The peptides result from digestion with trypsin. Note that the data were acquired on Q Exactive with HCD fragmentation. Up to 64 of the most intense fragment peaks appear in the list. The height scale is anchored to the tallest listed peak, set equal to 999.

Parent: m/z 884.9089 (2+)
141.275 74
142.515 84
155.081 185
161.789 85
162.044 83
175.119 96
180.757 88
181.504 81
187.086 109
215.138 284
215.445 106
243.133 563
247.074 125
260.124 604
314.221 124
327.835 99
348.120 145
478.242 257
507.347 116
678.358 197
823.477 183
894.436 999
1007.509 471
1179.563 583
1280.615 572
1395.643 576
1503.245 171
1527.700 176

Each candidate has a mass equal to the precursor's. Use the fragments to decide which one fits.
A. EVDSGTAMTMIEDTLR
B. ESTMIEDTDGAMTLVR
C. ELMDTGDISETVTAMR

Candidate C.

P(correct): 0.99
Annotated peaks:
175.119  y(1)
215.138  a(2)
243.133  b(2)
247.074  int(MD)
348.120  int(MDT)
478.242  y(4)
678.358  y(6)
894.436  y(8)
1007.509  y(9)
1179.563  y(11)
1280.615  y(12)
1395.643  y(13)